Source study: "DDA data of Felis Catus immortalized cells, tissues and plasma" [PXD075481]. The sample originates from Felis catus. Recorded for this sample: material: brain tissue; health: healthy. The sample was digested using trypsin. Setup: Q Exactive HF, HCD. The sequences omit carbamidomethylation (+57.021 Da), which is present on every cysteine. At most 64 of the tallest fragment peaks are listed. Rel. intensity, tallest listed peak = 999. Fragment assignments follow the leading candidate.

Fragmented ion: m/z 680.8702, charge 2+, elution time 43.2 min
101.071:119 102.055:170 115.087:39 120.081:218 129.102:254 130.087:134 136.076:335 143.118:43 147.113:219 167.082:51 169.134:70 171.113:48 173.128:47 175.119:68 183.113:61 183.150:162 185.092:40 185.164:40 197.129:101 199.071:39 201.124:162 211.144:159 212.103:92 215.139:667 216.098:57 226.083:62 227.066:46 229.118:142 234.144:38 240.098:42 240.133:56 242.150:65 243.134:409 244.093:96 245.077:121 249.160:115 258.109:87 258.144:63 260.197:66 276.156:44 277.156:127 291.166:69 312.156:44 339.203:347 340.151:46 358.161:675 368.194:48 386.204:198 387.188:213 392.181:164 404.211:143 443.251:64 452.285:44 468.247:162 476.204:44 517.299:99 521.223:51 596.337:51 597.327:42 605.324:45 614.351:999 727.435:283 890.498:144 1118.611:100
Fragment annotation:
- 101.071: imm. Q
- 102.055: imm. E
- 129.102: y1-H2O
- 130.087: y1-NH3
- 136.076: imm. Y
- 147.113: y1
- 183.150: LP-CO internal
- 201.124: DL-CO internal
- 211.144: LP internal
- 215.139: a2
- 227.066: ED-H2O internal
- 229.118: DL internal
- 240.098: QE-H2O internal
- 242.150: LQ internal
- 243.134: b2
- 245.077: ED internal
- 249.160: LY-CO internal
- 258.109: QE internal
- 258.144: y2-H2O
- 276.156: y2
- 277.156: LY internal
- 339.203: PLQ internal
- 340.151: b3-H2O
- 358.161: b3
- 386.204: y3-H2O
- 387.188: y3-NH3
- 392.181: DLY internal
- 404.211: y3
- 452.285: LPLQ internal
- 468.247: PLQE internal
- 517.299: y4
- 521.223: EDLY internal
- 596.337: y5-H2O
- 597.327: y5-NH3
- 614.351: y5
- 727.435: y6
- 890.498: y7
- 1118.611: y9
Peptide matches:
1. LEDLYLPLQEK | very strong
Modified residues: none; Theoretical neutral mass: 1359.7286 Da; Matched intensity: 82%; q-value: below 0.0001; From protein: VWFA domain-containing protein (COL6A6, A0ABI7ZNB0); Measured neutral mass: 1359.726 Da; Order not fixed by the main ion series: L1-E2